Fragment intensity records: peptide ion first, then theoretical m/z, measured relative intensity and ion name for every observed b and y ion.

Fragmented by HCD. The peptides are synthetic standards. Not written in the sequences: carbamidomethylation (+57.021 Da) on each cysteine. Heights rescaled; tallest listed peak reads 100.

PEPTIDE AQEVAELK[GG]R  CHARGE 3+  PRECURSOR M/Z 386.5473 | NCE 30
175.119 37 y1+
200.103 63 b2+
265.674 5 y3++
329.146 27 b3+
330.195 1 y4++
365.714 9 y5++
415.248 3 y6++
417.257 58 y2+
428.214 10 b4+
499.251 4 b5+
530.341 77 y3+
628.294 1 b6+
659.383 61 y4+
730.421 100 y5+
829.489 10 y6+
958.532 1 y7+

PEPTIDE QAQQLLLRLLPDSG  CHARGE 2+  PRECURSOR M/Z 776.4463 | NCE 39
163.071 15 y2+
200.103 34 b2+
278.098 11 y3+
328.162 42 b3+
375.151 100 y4+
456.220 6 b4+
476.290 6 b8++
488.235 12 y5+
569.304 8 b5+
757.420 26 y7+
795.472 4 b7+
870.504 34 y8+
951.573 34 b8+
983.588 54 y9+
1064.657 29 b9+
1096.672 47 y10+
1177.742 30 b10+
1224.731 37 y11+
1352.790 24 y12+
1423.827 5 y13+

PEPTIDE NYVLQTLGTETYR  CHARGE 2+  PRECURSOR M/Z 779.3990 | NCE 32
175.119 9 y1+
278.114 78 b2+
338.182 5 y2+
377.182 100 b3+
439.230 11 y3+
490.266 7 b4+
568.273 8 y4+
669.320 10 y5+
719.372 2 b6+
726.342 65 y6+
839.426 38 y7+
940.473 73 y8+
1068.532 74 y9+
1181.616 99 y10+
1280.684 31 y11+

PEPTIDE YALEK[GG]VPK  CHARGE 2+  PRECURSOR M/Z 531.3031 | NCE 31
147.113 7 y1+
235.108 79 b2+
244.166 53 y2+
343.234 14 y3+
348.192 9 b3+
414.253 17 y6++
449.771 4 y7++
477.234 4 b4+
585.372 38 y4+
714.414 58 y5+
719.372 5 b5+
818.441 8 b6+
827.499 100 y6+
898.536 51 y7+

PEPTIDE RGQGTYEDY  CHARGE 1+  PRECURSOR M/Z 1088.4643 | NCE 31
214.130 3 b2+
297.108 2 y2+
342.188 3 b3+
399.210 2 b4+
426.151 1 y3+
500.258 4 b5+
663.321 2 b6+
792.363 21 b7+
907.390 100 b8+

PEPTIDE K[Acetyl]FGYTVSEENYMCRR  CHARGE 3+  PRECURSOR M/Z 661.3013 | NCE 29
175.119 2 y1+
318.181 7 b2+
375.203 7 b3+
450.202 2 y6++
514.724 3 y7++
622.761 4 y9++
672.295 5 y10++
722.819 18 y11++
804.351 10 y12++
832.861 100 y13++
906.396 33 y14++

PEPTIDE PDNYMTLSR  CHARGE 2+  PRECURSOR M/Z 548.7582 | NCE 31
175.119 13 y1+
213.087 46 b2+
262.151 10 y2+
327.130 45 b3+
375.235 12 y3+
476.283 47 y4+
490.193 12 b4+
607.323 76 y5+
621.234 1 b5+
770.387 43 y6+
884.429 83 y7+
999.456 100 y8+

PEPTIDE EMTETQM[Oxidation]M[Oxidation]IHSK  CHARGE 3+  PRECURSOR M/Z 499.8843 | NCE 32
147.113 30 y1+
234.145 88 y2+
242.648 3 y4++
261.090 11 b2+
316.165 3 y5++
371.204 73 y3+
389.683 9 y6++
453.712 21 y7++
484.288 25 y4+
504.236 100 y8++
568.757 23 y9++
619.281 43 y10++
631.323 30 y5+
684.801 3 y11++
778.359 48 y6+
906.417 14 y7+
1007.465 19 y8+